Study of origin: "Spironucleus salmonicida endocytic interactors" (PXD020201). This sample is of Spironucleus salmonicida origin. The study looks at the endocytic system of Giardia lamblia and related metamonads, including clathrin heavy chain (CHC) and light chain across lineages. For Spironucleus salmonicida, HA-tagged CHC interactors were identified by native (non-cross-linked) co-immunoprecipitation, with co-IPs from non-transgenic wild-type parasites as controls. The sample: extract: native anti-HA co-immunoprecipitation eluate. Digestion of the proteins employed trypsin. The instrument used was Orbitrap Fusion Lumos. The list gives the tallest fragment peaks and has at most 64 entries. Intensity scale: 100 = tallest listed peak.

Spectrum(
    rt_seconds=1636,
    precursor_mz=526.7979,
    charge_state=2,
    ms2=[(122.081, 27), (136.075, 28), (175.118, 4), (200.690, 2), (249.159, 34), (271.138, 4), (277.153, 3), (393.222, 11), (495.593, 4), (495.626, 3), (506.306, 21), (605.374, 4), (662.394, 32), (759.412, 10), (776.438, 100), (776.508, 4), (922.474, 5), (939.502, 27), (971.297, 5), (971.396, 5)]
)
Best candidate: IYNGVLFAR, confident, 99%
Molecular formula: C50H77N13O12
Share of listed intensity explained: 86%
Backbone bonds with an ion: 7 of 8
Species: Spironucleus salmonicida
Measured neutral mass: 1051.581 Da
Order not fixed by the main ion series: F7-A8
Assignments: {"776.438": "y7", "249.159": "a2", "662.394": "y6", "136.075": "imm. Y", "939.502": "y8", "506.306": "y4", "393.222": "y3", "759.412": "y7-NH3", "922.474": "y8-NH3", "605.374": "y5", "175.118": "y1", "271.138": "internal-NGV", "277.153": "b2"}